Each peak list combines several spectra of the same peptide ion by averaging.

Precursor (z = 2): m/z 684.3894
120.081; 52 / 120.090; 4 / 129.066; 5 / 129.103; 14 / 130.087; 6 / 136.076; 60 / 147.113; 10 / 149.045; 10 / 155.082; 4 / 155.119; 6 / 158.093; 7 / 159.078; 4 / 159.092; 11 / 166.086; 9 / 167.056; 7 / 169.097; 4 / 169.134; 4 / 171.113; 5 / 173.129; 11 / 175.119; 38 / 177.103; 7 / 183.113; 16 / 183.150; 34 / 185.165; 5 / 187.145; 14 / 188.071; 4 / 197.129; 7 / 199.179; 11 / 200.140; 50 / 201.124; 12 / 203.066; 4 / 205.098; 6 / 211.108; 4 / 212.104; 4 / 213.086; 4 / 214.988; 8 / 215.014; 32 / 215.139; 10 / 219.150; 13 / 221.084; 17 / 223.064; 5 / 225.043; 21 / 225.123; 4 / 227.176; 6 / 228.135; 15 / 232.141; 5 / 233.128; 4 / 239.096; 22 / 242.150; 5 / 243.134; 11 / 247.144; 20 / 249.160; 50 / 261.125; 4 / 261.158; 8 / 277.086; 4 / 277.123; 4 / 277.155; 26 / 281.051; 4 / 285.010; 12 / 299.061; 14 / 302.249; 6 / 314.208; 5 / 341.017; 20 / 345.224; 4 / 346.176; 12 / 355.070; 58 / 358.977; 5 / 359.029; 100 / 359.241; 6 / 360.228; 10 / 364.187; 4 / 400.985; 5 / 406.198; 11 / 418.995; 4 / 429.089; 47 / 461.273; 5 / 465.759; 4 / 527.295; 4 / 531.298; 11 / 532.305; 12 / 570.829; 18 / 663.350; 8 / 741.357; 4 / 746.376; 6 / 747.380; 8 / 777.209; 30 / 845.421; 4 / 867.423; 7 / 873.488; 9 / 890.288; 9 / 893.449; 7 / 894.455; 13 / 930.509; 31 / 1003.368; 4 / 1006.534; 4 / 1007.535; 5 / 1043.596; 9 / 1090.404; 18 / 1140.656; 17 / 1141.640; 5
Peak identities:
147.113 y1
261.158 y3
360.228 y4
461.273 y5
532.305 y6
663.350 y7
873.488 y9
930.509 y10
465.759 y10++
1043.596 y11
1140.656 y12
570.829 y12++
228.135 b2
129.103 y1-H2O
130.087 y1-NH3
211.108 b2-NH3
200.140 a2
Matches:
1. NLPLGPLMATVGGK, probability 99%
Molecular formula: C61H106N16O17S
Matched intensity: 17%
Backbone bonds with an ion: 10 of 13
Protein's organism: Escherichia coli
Stretches of unproven order: N1-L2, P6-L7

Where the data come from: Biological source: Escherichia coli. The method of fragmentation was HCD.